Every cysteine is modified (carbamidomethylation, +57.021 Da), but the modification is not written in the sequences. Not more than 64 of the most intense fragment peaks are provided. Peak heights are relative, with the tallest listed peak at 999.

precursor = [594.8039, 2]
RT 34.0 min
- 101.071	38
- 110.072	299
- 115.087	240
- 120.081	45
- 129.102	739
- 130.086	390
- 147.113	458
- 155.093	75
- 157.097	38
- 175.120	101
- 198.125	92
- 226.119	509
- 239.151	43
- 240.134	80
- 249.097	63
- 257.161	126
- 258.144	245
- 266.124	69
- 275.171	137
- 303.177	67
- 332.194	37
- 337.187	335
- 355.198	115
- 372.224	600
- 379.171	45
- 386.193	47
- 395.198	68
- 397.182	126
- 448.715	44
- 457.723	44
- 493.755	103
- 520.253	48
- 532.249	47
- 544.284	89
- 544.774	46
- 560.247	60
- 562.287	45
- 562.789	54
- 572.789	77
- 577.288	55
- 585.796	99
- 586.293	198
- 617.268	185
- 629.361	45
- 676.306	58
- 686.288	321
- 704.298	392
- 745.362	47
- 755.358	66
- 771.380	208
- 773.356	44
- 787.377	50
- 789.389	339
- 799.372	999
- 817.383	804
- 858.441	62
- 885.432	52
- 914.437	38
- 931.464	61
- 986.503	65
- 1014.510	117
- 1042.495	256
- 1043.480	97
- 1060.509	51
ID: KGFDGTPGGPGAK
Reliability: probable
Modified residues: none | Mass error: -0.2 ppm | Taxon: Mus musculus
What each peak is: y(1) +K 147.113; y(3) +GA 275.171; y(4) +P 372.224; y(12) 1060.509; b(9) 817.383; b(10) +P 914.437; b(10)(2+) 457.723; b(12) +GA 1042.495; y(1)-H2O 129.102; y(1)-NH3 130.086; y(3)-H2O 257.161; y(3)-NH3 258.144; y(4)-NH3 355.198; y(12)-NH3 1043.480; b(9)-H2O 799.372; b(10)-H2O(2+) 448.715; a(9) 789.389; precursor-H2O(2+) 585.796; precursor-NH3(2+) 586.293; internal PGA 226.119; immonium F 120.081

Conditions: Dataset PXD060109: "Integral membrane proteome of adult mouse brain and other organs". The specimen is from Mus musculus. Cleaved with trypsin.